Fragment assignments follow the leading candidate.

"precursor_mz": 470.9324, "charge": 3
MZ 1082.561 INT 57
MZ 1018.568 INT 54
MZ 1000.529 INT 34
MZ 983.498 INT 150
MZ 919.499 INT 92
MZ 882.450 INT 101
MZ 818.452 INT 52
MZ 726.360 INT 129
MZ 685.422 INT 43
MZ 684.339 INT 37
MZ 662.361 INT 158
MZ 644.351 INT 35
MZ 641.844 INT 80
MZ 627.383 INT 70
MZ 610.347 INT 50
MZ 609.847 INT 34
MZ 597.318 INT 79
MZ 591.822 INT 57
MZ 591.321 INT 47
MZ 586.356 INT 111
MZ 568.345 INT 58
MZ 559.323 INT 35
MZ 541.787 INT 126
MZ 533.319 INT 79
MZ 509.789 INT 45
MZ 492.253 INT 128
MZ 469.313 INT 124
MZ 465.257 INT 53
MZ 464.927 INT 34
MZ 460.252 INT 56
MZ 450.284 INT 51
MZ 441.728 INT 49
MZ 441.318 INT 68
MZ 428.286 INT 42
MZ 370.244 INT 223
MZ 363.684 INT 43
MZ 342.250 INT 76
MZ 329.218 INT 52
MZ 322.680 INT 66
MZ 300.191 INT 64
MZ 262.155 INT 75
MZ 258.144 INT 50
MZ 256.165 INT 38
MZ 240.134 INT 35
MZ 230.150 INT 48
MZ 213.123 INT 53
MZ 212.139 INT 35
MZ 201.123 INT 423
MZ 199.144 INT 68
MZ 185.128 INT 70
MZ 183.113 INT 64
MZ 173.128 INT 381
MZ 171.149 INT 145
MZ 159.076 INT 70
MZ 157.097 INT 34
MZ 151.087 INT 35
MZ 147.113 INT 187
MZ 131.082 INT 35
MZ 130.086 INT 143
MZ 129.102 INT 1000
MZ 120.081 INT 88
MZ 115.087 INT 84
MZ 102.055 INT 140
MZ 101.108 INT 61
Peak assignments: y1 = 147.113, y3 = 450.284, y4 = 597.318, y5 = 726.360, y5^2 = 363.684, y7 = 882.450, y7^2 = 441.728, y8 = 983.498, y8^2 = 492.253, y9 = 1082.561, y9^2 = 541.787, y10^2 = 591.321, y11^2 = 641.844, b2 = 230.150, b3 = 329.218, b4 = 428.286, b6 = 586.356, b7 = 685.422, y1-18 = 129.102, y1-17 = 130.086, y4-64 = 533.319, y5-64 = 662.361, y7-64 = 818.452, y8-64 = 919.499, y8-64^2 = 460.252, y9-64 = 1018.568, y9-64^2 = 509.789, y10-64^2 = 559.323, y11-64^2 = 609.847, b2-18 = 212.139, b2-17 = 213.123, b5-18^2 = 256.165, b6-18 = 568.345, a1 = 101.108, precursor-18^3 = 464.927, precursor-17^3 = 465.257, internal VTG-18 = 240.134, internal VTG = 258.144, internal TVV = 300.191, imm E = 102.055, imm F = 120.081, y10^2 iso1 = 591.822, y11-64^2 iso1 = 610.347
Peptide: KTVVTGVEM[Oxidation]FRK
Confidence in the match: very strong, 99%
Modifications: oxidation on M9
Molecular formula: C62H107N17O18S
Precursor error: +3.8 ppm
Cleavages seen: 10 of 11
Taxon: Tepidanaerobacter acetatoxydans
Measured neutral mass: 1409.775 Da
Stretches of unproven order: F10-R11

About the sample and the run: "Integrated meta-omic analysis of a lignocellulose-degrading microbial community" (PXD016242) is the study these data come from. Sample conditions: organism: SEM1b microbial consortium (Ruminiclostridium thermocellum, Coprothermobacter proteolyticus, Methanothermobacter thermautotrophicus and others); material: cells from culture; medium: spruce cellulose medium; time: 23 h. Proteins were subjected to digestion with trypsin. The instrument was Q Exactive, and the fragmentation method was HCD.